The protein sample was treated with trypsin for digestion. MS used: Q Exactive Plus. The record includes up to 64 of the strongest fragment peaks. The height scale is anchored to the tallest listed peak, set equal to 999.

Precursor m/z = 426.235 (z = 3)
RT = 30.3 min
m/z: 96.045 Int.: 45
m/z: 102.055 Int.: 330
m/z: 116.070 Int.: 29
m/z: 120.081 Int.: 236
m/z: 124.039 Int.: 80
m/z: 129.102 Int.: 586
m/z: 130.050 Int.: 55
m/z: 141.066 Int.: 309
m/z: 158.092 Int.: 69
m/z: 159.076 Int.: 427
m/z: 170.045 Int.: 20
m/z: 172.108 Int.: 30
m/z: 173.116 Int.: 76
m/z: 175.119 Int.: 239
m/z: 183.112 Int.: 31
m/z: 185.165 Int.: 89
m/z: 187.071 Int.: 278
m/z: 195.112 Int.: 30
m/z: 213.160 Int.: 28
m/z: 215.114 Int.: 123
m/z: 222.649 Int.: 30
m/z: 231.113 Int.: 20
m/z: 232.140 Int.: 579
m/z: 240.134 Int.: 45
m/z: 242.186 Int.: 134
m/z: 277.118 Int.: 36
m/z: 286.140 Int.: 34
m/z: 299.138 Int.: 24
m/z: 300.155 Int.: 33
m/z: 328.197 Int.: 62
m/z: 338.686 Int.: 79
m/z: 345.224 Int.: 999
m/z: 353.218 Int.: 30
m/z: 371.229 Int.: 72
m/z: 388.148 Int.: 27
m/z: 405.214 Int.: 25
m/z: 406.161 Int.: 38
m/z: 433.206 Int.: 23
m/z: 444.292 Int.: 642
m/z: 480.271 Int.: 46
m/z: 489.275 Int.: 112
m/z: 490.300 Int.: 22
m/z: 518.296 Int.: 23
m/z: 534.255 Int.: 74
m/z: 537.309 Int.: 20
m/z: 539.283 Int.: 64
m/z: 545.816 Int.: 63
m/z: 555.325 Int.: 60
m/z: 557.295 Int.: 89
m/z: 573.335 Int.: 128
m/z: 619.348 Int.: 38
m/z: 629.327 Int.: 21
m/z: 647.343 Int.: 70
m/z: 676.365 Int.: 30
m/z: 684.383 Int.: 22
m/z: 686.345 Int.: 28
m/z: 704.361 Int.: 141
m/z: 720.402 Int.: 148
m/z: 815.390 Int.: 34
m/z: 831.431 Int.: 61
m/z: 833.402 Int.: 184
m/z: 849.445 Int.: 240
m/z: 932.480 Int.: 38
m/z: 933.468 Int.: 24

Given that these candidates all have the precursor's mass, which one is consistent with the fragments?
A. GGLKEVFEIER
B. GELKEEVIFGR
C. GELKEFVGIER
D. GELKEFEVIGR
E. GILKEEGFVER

GELKEFEVIGR, candidate D. Ion matches (b and y): 1 for A, 10 for B, 10 for C, 17 for D and 2 for E.

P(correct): 0.99
Fragment ions:
- 102.055: imm E
- 120.081: imm F
- 158.092: y1-NH3
- 159.076: a2
- 173.116: y3²⁺
- 175.119: y1
- 185.165: internal VI-CO
- 187.071: b2
- 213.160: internal VI
- 215.114: y2-NH3
- 222.649: y4²⁺
- 232.140: y2
- 242.186: internal LK
- 277.118: internal EF
- 300.155: b3
- 328.197: y3-NH3
- 345.224: y3
- 353.218: internal ELK-H2O
- 371.229: internal ELK
- 388.148: internal EFE-H2O
- 405.214: internal KEF
- 406.161: internal EFE
- 444.292: y4
- 480.271: y8-H2O²⁺
- 489.275: y8²⁺
- 518.296: internal LKEF
- 534.255: internal KEFE
- 539.283: b5-H2O
- 545.816: y9²⁺
- 555.325: y5-H2O
- 557.295: b5
- 573.335: y5
- 676.365: a6
- 686.345: b6-H2O
- 704.361: b6
- 720.402: y6
- 815.390: b7-H2O
- 831.431: y7-H2O
- 833.402: b7
- 849.445: y7
- 932.480: b8